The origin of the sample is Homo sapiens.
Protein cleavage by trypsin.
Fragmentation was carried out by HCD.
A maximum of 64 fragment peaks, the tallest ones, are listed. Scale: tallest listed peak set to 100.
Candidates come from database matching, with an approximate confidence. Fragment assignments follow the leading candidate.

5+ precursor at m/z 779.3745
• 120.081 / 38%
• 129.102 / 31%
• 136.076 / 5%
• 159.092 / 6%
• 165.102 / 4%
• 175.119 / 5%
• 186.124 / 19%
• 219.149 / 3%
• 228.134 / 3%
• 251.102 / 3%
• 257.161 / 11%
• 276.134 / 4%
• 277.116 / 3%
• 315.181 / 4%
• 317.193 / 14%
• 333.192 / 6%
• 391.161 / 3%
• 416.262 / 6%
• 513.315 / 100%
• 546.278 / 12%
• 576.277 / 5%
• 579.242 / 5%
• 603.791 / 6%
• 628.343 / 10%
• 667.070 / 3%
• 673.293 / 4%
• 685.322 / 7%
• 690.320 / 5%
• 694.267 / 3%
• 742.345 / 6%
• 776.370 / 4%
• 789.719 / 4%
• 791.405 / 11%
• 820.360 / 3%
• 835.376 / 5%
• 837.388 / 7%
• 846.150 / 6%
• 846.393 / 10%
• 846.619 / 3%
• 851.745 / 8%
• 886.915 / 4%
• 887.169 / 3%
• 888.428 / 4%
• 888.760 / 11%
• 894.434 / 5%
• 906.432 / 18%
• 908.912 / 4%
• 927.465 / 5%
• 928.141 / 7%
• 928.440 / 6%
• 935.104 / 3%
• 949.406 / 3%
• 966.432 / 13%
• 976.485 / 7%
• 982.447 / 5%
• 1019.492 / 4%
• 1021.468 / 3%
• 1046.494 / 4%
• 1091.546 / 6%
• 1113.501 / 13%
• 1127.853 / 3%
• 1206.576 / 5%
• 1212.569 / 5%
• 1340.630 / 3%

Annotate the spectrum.
120.081 (imm F); 136.076 (imm Y); 159.092 (imm W); 175.119 (y1); 186.124 (b2); 228.134 (internal VQ); 257.161 (y5^2+); 276.134 (internal FQ); 277.116 (internal FE); 315.181 (b3-H2O); 317.193 (y3); 333.192 (b3); 391.161 (internal FQD); 416.262 (y4); 513.315 (y5); 546.278 (y10^2+); 576.277 (b5); 603.791 (y11^2+); 628.343 (y6); 673.293 (b6-NH3); 685.322 (y12^2+); 690.320 (b6); 742.345 (y13^2+); 789.719 (y20^3+); 791.405 (y7); 820.360 (b7-NH3); 835.376 (y15^2+); 837.388 (b7); 851.745 (y21^3+); 888.428 (y8-H2O); 894.434 (y22^3+); 906.432 (y8); 908.912 (y16^2+); 949.406 (b8-NH3); 966.432 (b8); 976.485 (y24^3+); 982.447 (y17^2+); 1019.492 (y25^3+); 1046.494 (y18^2+); 1091.546 (y10); 1113.501 (b9); 1206.576 (y11); 1212.569 (b10); 1340.630 (b11)

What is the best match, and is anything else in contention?
  GKFQDNFEFVQWFKKFFDANYDGKDYDPVAAR - 99%